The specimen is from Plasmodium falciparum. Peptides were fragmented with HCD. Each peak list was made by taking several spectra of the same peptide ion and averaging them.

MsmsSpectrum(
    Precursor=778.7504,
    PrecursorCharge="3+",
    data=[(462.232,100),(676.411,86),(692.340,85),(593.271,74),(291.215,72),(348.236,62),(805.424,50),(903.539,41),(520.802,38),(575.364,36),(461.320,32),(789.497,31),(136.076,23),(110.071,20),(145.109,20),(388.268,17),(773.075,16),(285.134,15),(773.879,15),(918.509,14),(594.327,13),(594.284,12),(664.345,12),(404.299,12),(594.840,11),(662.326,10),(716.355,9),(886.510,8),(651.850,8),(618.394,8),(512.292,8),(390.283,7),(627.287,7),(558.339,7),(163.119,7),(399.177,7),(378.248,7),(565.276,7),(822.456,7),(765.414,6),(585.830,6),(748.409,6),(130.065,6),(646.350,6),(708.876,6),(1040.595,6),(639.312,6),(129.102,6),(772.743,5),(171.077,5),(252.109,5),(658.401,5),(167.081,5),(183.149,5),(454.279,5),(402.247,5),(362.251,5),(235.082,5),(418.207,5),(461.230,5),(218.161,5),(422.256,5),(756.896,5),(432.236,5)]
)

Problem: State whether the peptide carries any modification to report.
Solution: Yes. The peptide carries the following: an iTRAQ 4-plex tag on the N-terminus and an iTRAQ 4-plex tag on K18.

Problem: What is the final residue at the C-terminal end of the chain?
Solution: Lysine, i.e. K.

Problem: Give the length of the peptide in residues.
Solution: Number of residues: 18.

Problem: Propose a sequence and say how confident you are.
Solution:
* [+144.1021]-TTDMVIINDFHNITNLGK[+144.1021] - 99%

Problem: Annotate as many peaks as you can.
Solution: immonium H 110.071, intact tag 145.109, a1 218.161, HN internal 252.109, FH internal 285.134, y1 291.215, y2 348.236, FHN internal 399.177, y3 461.320, b3 462.232, y8-NH3²⁺ 512.292, y8²⁺ 520.802, y4-NH3 558.339, a4 565.276, y4 575.364, b4 593.271, b4 13C 594.284, y10²⁺ 651.850, y5-H2O 658.401, a5 664.345, y5 676.411, b5 692.340, y11²⁺ 708.876, b11²⁺ 716.355, y12-NH3²⁺ 756.896, y12²⁺ 765.414, parent-H2O³⁺ 772.743, parent-NH3³⁺ 773.075, y6 789.497, b6 805.424, y7-NH3 886.510, y7 903.539, b7 918.509, y8 1040.595

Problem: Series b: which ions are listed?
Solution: b3, b4, b5, b6, b7 and b11.